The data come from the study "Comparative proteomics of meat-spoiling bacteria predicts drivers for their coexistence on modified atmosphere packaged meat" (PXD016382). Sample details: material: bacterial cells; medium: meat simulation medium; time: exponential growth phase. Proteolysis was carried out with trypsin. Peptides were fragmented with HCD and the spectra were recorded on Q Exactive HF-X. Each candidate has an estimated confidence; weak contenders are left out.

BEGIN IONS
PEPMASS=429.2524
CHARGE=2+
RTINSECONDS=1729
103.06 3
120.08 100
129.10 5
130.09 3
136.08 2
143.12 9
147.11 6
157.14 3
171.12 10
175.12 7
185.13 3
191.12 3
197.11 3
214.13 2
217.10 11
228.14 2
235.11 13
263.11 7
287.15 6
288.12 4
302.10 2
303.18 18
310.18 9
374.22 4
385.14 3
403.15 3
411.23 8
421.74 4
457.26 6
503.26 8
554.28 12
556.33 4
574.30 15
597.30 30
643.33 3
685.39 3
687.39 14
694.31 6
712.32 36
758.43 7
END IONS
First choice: VALAEAQR (confidence 99%)
Modifications: none
Theoretical neutral mass: 856.4767 Da
Intensity explained: 23%
Backbone bonds with an ion: 7 of 7
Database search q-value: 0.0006
Protein: Bifunctional protein GlmU (glmU, A0A1D2LGS4)
Residues: 231-238
Residues the ladder does not order: none
Peak annotations:
175.12  y1
303.18  y2
374.22  y3
503.26  y4
574.30  y5
687.39  y6
758.43  y7
171.12  b2
143.12  a2